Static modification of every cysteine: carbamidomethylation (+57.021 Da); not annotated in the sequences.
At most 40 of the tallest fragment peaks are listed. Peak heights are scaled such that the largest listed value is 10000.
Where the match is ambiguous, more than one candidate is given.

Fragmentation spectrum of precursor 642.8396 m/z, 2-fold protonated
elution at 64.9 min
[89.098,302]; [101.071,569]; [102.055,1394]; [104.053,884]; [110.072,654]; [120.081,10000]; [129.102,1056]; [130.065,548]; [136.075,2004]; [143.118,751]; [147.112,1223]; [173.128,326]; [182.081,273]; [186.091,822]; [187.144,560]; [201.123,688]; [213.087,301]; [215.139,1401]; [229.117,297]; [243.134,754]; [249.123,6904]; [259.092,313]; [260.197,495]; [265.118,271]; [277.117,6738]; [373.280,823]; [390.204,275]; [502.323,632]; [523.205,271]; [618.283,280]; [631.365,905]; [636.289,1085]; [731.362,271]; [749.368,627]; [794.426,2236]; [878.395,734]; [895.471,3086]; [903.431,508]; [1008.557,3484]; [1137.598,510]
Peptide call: FELTYEELLK
Conf.: very strong
Runners-up: none
Modifications: none
Elemental formula: C61H93N11O19
Precursor mass error: -0.2 ppm
Share of listed intensity explained: 82%
Cleavages seen: 9 of 9
Protein: Inter-alpha-trypsin inhibitor heavy chain H3 (ITIH3, Q06033)
Protein positions: 152-161
Taxon: Homo sapiens
Precursor neutral mass: 1283.665 Da
Residues the ladder does not order: none
What each peak is: immonium F (120.081), a2 (249.123), b2 (277.117), y8 (1008.557), y7 (895.471), y6 (794.426), immonium Y (136.075), internal LT (215.139), immonium E (102.055), y1 (147.112), y1-H2O (129.102), y5 (631.365), y3 (373.280), internal EL (243.134), y4 (502.323), internal LT-CO (187.144), y9 (1137.598), y2 (260.197), internal EE (259.092), b3 (390.204), internal TYEE (523.205), internal TY (265.118)

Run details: The sample was obtained from Homo sapiens. Recorded for this sample: run type: fraction series; material: primary fibroblasts, quiescent; genotype: mixed 1:1: Atg5 knockout and wild type with vector; method: SILAC 13C6 Arg/Lys heavy (wild type) vs light (Atg5-/-), high-pH fractionation, Q Exactive; silac mix: heavy wild type plus vector, light Atg5-/-; fraction: fraction 3. Fragmentation technique: HCD.